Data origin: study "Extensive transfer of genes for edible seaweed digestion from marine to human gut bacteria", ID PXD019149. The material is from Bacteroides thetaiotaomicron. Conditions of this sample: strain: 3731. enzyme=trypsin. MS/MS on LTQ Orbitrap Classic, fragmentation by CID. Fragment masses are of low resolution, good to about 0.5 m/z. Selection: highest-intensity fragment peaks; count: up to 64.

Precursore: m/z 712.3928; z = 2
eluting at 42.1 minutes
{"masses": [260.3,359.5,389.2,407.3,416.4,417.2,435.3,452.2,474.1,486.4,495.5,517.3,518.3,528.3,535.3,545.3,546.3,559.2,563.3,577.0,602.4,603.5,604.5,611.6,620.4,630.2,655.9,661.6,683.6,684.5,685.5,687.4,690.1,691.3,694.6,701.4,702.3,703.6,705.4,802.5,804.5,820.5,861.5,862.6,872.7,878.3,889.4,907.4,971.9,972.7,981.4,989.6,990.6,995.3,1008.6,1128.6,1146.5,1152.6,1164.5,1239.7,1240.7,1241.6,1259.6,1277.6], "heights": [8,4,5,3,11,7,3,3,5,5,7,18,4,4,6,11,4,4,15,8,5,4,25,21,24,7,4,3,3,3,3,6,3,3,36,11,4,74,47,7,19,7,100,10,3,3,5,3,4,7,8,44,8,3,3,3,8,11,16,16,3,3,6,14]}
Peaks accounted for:
* 260.3 = y2
* 359.5 = y3
* 416.4 = y4
* 517.3 = y5
* 604.5 = y6
* 705.4 = y7
* 804.5 = y8
* 861.5 = y9
* 989.6 = y10
* 495.5 = y10 2+
* 1152.6 = y11
* 577.0 = y11 2+
* 1239.7 = y12
* 655.9 = y13 2+
* 435.3 = b4
* 563.3 = b5
* 620.4 = b6
* 820.5 = b8
* 907.4 = b9
* 1008.6 = b10
* 1164.5 = b12
* 1277.6 = b13
* 687.4 = y7-H2O
* 972.7 = y10-NH3
* 611.6 = y12-H2O 2+
* 545.3 = b5-H2O
* 602.4 = b6-H2O
* 701.4 = b7-H2O
* 802.5 = b8-H2O
* 889.4 = b9-H2O
* 1146.5 = b12-H2O
* 1259.6 = b13-H2O
* 407.3 = a4
* 535.3 = a5
* 703.6 = precursor-H2O 2+
* 518.3 = y5 iso1
* 862.6 = y9 iso1
* 1240.7 = y12 iso1
Best hit: LASYQGVTSTGVIK - high
Modifications: none
Formula: C63H106N16O21
Calculated mass: 1422.7718 Da
Mass error: -0.6 ppm
Bond coverage: 13 of 13
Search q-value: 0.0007
Species: Bacteroides thetaiotaomicron
Observed mass: 1422.771 Da